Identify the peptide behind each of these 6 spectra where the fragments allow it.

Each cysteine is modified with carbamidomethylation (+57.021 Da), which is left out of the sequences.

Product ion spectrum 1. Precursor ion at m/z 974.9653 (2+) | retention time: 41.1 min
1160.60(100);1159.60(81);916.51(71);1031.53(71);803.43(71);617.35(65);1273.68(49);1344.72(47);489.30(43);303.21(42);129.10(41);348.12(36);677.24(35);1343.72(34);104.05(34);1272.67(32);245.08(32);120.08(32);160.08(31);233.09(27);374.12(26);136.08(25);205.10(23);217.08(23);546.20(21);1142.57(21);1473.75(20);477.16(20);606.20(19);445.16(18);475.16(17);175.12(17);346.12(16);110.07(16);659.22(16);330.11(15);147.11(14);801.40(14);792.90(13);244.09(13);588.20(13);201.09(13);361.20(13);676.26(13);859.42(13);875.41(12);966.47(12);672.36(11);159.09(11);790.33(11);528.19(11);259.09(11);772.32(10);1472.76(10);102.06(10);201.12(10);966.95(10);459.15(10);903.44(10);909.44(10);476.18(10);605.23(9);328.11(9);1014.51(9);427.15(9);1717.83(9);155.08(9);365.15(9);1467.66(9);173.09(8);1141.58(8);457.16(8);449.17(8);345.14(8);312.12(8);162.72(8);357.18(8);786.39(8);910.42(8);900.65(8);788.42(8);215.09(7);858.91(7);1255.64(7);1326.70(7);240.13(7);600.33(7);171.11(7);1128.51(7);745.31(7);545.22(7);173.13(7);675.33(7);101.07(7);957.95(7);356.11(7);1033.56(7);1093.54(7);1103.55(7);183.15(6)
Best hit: MTDQ(+0.98)EAIQDLWQWRK
Confidence: very high, 98%
Interpreted peaks: y1 (147.11) | y2 (303.21) | y3 (489.30) | y4 (617.35) | y5 (803.43) | y6 (916.51) | y7 (1031.53) | y8 (1159.60) | y9 (1272.67) | y10 (1343.72) | y10++ (672.36) | y11 (1472.76) | y12++ (801.40) | y13++ (858.91) | y14++ (909.44) | b2 (233.09) | b3 (348.12) | b4 (477.16) | b5 (606.20) | b6 (677.24) | b7 (790.33) | y1-H2O (129.10) | y4-NH3 (600.33) | y5-NH3 (786.39) | y7-NH3 (1014.51) | y8-H2O (1141.58) | y8-NH3 (1142.57) | y9-NH3 (1255.64) | y10-NH3 (1326.70) | y12-NH3++ (792.90) | b2-H2O (215.09) | b3-H2O (330.11) | b4-H2O (459.15) | b5-H2O (588.20) | b7-H2O (772.32) | a2 (205.10) | a4 (449.17) | int(EA-CO) (173.09) | int(EA) (201.09) | int(TD) (217.08) | int(QD) (244.09) | int(DQ(+0.98)) (245.08) | int(Q(+0.98)E) (259.09) | int(TDQ(+0.98)-H2O) (328.11) | int(TDQ(+0.98)) (346.12) | int(DQ(+0.98)E-H2O) (356.11) | int(IQD) (357.18) | int(DQ(+0.98)E) (374.12) | int(DQ(+0.98)EA) (445.16) | int(TDQ(+0.98)E) (475.16) | imm Q (101.07) | imm E (102.06) | imm M (104.05) | imm W (159.09) | y8 isotope (1160.60) | y9 isotope (1273.68) | y10 isotope (1344.72)

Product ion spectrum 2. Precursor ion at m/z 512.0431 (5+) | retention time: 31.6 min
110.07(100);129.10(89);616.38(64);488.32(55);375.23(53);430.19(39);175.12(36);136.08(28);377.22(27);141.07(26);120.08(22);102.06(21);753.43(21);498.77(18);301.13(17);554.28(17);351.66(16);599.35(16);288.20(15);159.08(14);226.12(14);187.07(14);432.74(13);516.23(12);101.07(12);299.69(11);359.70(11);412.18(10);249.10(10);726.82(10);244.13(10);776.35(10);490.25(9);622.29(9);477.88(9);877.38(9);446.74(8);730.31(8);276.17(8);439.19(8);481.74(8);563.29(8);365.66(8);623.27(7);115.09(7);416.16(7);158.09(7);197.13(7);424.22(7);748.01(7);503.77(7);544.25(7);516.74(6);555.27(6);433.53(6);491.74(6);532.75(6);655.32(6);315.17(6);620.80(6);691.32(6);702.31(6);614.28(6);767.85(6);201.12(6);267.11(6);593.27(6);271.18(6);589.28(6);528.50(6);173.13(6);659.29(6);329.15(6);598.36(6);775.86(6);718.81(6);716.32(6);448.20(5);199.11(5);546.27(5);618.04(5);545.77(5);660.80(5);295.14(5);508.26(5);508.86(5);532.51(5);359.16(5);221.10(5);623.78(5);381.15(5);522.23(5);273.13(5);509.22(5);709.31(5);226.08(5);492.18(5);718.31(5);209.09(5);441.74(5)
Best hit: ADKDYHFKVDN(-17.03)DENEHQLSLR
Confidence: moderate, 70%
Interpreted peaks: y1 (175.12) | y2 (288.20) | y3 (375.23) | y4 (488.32) | y5 (616.38) | y6 (753.43) | y6++ (377.22) | y7++ (441.74) | y8++ (498.77) | y9++ (563.29) | y10++ (620.80) | y12++ (726.82) | y13++ (776.35) | y16+++ (655.32) | y18+++ (748.01) | b2 (187.07) | b3 (315.17) | b4 (430.19) | b6 (730.31) | b6++ (365.66) | b7 (877.38) | b7++ (439.19) | b12++ (716.32) | b12+++ (477.88) | y1-NH3 (158.09) | y2-NH3 (271.18) | y5-H2O (598.36) | y5-NH3 (599.35) | y5-H2O++ (299.69) | y7-H2O++ (432.74) | y8-NH3++ (490.25) | y9-H2O++ (554.28) | y11-NH3++ (660.80) | y12-NH3++ (718.31) | y13-NH3++ (767.85) | b4-H2O (412.18) | a2 (159.08) | int(LS-CO) (173.13) | int(LS) (201.12) | int(DK) (244.13) | int(EH-H2O) (249.10) | int(EH) (267.11) | int(YH-CO) (273.13) | int(FK) (276.17) | int(YH) (301.13) | int(DKD) (359.16) | int(NEH) (381.15) | int(DYH) (416.16) | int(YHF) (448.20) | int(KDYH) (544.25) | imm Q (101.07) | imm E (102.06) | imm H (110.07) | imm F (120.08) | imm Y (136.08) | y12-NH3++ isotope (718.81)

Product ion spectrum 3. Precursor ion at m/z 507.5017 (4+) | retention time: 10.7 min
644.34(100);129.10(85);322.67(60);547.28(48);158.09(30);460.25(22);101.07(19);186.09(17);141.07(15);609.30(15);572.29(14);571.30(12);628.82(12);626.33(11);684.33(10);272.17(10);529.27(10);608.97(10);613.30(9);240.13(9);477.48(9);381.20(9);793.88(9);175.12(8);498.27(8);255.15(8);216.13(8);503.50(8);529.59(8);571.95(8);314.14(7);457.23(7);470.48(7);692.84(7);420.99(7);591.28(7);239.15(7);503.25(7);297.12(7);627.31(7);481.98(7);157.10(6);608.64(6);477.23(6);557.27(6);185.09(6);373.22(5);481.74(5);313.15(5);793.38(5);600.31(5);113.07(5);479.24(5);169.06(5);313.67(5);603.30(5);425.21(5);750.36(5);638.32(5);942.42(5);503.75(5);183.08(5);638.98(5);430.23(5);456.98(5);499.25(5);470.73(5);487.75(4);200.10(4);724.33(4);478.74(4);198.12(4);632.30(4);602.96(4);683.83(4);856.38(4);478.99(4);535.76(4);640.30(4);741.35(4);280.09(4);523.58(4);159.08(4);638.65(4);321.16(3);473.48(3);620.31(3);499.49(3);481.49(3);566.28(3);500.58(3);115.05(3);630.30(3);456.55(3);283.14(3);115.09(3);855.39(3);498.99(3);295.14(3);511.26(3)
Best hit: NAQKSNQN(-17.03)GKDSKPSSTPR
Confidence: moderate, 70%
Interpreted peaks: y1 (175.12) | y2 (272.17) | y3 (373.22) | y4 (460.25) | y5 (547.28) | y6 (644.34) | y6++ (322.67) | y8++ (430.23) | y9++ (487.75) | y12++ (628.82) | y13++ (692.84) | y15++ (793.38) | y16+++ (571.95) | y18+++ (638.32) | y18++++ (478.99) | b2 (186.09) | b3 (314.14) | b5 (529.27) | y2-NH3 (255.15) | y6-H2O (626.33) | y6-NH3 (627.31) | y6-H2O++ (313.67) | y9-H2O++ (478.74) | y9-NH3++ (479.24) | y11-H2O++ (571.30) | y12-NH3++ (620.31) | y13-NH3++ (684.33) | y14-NH3++ (741.35) | b2-NH3 (169.06) | b3-NH3 (297.12) | b4-NH3 (425.21) | b5-H2O (511.26) | a2 (158.09) | int(PS-CO) (157.10) | int(PS) (185.09) | int(KS-H2O) (198.12) | int(AQ) (200.10) | int(KS) (216.13) | int(N(-17.03)GK) (283.14) | imm Q (101.07) | y16+++ isotope (572.29) | y15++ isotope (793.88)

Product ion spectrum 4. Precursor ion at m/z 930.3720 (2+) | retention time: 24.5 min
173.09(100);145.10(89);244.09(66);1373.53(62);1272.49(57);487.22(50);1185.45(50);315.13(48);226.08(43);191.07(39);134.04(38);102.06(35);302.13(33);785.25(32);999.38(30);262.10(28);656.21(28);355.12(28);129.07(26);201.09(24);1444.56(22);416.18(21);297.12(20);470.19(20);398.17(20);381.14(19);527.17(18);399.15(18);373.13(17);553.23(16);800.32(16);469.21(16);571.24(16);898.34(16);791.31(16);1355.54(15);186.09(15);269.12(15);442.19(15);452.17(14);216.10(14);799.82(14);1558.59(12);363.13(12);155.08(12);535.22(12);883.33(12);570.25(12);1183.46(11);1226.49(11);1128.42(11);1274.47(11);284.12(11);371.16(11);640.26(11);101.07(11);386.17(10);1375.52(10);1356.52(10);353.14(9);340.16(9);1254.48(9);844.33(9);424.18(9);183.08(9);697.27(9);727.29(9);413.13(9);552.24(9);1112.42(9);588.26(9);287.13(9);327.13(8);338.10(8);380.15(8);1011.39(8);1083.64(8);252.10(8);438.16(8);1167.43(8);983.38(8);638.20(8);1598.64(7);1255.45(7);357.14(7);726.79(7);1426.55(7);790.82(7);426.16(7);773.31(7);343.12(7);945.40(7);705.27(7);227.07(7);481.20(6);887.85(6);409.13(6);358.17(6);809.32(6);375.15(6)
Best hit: no confident match

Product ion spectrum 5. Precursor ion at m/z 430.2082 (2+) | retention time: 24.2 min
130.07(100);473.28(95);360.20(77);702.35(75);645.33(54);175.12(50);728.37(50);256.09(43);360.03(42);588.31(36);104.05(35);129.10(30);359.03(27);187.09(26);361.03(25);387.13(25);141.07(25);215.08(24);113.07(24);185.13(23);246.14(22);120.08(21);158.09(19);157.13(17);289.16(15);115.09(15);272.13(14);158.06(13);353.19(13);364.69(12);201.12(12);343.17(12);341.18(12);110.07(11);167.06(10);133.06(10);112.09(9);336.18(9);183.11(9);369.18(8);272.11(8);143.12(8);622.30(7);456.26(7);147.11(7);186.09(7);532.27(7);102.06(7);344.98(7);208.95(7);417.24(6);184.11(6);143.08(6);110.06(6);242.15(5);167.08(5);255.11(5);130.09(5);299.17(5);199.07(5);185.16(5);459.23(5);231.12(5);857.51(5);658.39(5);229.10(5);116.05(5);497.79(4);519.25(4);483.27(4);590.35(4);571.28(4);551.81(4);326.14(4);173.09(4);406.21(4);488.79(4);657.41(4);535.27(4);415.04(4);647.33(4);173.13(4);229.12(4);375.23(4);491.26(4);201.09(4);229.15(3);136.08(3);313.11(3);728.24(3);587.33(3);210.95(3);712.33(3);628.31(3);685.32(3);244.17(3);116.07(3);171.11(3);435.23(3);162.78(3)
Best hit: (+26.02)-MGGDIANR
Confidence: high, 90%
Interpreted peaks: y1 (175.12) | y2 (289.16) | y3 (360.20) | y4 (473.28) | y5 (588.31) | y6 (645.33) | y7 (702.35) | b1 (158.06) | b2 (215.08) | b3 (272.11) | b4 (387.13) | y1-NH3 (158.09) | y2-NH3 (272.13) | y3-NH3 (343.17) | y4-NH3 (456.26) | y5-NH3 (571.28) | y6-NH3 (628.31) | y7-NH3 (685.32) | a1 (130.07) | a2 (187.09) | int(IA-CO) (157.13) | int(IA) (185.13) | int(AN) (186.09) | int(DI-CO) (201.12) | int(DI) (229.12) | int(IAN) (299.17) | imm M (104.05) | imm R-NH3 (112.09)

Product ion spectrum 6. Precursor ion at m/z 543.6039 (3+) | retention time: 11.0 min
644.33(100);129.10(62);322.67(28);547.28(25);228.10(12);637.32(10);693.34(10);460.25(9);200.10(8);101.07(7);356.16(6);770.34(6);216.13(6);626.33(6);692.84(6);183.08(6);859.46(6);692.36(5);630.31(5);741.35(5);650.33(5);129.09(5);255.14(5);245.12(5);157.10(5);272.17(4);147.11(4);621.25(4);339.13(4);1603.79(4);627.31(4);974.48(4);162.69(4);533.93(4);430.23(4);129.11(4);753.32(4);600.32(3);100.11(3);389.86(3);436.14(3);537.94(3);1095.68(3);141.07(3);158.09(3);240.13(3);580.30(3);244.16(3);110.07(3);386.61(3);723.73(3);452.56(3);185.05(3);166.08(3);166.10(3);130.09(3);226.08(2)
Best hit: (+26.02)-SNQNGKDSKPSSTPR
Confidence: high, 85%
Interpreted peaks: y2 (272.17) | y4 (460.25) | y5 (547.28) | y6 (644.33) | y6++ (322.67) | y8 (859.46) | y8++ (430.23) | y9 (974.48) | y11++ (580.30) | y12++ (637.32) | b2 (228.10) | b3 (356.16) | b7 (770.34) | y1-NH3 (158.09) | y2-NH3 (255.14) | y6-H2O (626.33) | y6-NH3 (627.31) | y13-H2O++ (692.36) | y13-NH3++ (692.84) | b3-NH3 (339.13) | b7-NH3 (753.32) | a2 (200.10) | int(SK) (216.13) | imm Q (101.07) | imm R (129.11) | y13-NH3++ isotope (693.34)

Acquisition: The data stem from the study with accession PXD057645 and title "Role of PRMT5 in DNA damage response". The sample was obtained from Homo sapiens. The study examines PRMT5, a symmetric arginine dimethyltransferase, and its interacting nuclear and mitochondrial proteins in human cells, and evaluates arginine methylation of these partners. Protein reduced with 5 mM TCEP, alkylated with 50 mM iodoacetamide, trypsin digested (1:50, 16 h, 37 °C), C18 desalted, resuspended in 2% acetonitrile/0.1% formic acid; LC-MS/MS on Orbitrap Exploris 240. The peptides come from proteins digested with trypsin. Spectra were acquired by HCD fragmentation; the instrument was Orbitrap Exploris 240.